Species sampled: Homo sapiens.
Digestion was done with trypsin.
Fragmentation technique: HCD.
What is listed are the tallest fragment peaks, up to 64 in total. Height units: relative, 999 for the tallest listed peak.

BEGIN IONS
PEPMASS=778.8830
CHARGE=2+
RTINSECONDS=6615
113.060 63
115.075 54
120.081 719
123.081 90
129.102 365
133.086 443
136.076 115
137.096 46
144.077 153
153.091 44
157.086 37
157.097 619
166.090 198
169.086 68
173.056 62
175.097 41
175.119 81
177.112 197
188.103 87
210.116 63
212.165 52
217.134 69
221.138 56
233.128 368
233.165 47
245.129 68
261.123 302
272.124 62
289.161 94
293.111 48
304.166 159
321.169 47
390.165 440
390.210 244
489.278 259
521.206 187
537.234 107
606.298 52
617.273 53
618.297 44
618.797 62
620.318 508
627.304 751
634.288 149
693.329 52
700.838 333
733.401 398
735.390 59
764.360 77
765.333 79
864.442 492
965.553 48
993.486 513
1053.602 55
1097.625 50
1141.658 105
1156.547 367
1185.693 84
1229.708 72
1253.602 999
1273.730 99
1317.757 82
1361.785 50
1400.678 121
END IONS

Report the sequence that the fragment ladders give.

The precursor m/z of 778.8830 at charge 2+ translates to a neutral mass of 1555.751 Da.

y ladder, starting at 19.018 for water plus a proton, read from the C-terminus:
y1 175.119: +156.101 = R
y2 289.161: +114.042 = N
y3 390.210: +101.049 = T
y4 489.278: +99.068 = V
y5 620.318: +131.040 = M
y6 733.401: +113.083 = L/I
y7 864.442: +131.041 = M
y8 993.486: +129.044 = E
y9 1156.547: +163.061 = Y
y10 1253.602: +97.055 = P
y11 1400.678: +147.076 = F
Spacing between the final y ion and MH+: 156.08 = a gap that fits G + V (order open)

Series: b; read from: N-terminus; start: a proton (1.007):
b 157.097: +156.090 = a gap that fits R, or G + V (order open)
b 304.166: +147.069 = F
b 693.329: +389.163 = an unassigned stretch

Partial sequence: [gap 156.090]FPYEMLMVTNR. Each L may be isoleucine.

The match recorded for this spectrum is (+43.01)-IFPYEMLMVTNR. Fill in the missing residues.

The gap of 156.090 is (+43.01)-I, calculated 156.090.
Its calculated mass is 1555.753 Da, and the precursor gives 1555.751.

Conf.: almost certain, 99%
Peak annotations: imm F (120.081), a(1)+ (129.102), imm Y (136.076), b(1)+ (157.097), y(1)+ (175.119), int FP-CO (217.134), int PY-CO (233.128), int FP (245.129), int PY (261.123), y(2)+ (289.161), int YE (293.111), b(2)+ (304.166), int PYE (390.165), y(3)+ (390.210), y(4)+ (489.278), int PYEM (521.206), int FPYE (537.234), y(10)-H2O++ (618.297), y(10)-NH3++ (618.797), y(5)+ (620.318), y(10)++ (627.304), int PYEML (634.288), b(5)+ (693.329), y(11)++ (700.838), y(6)+ (733.401), int PYEMLM (765.333), y(7)+ (864.442), y(8)+ (993.486), y(9)+ (1156.547), y(10)+ (1253.602), y(11)+ (1400.678)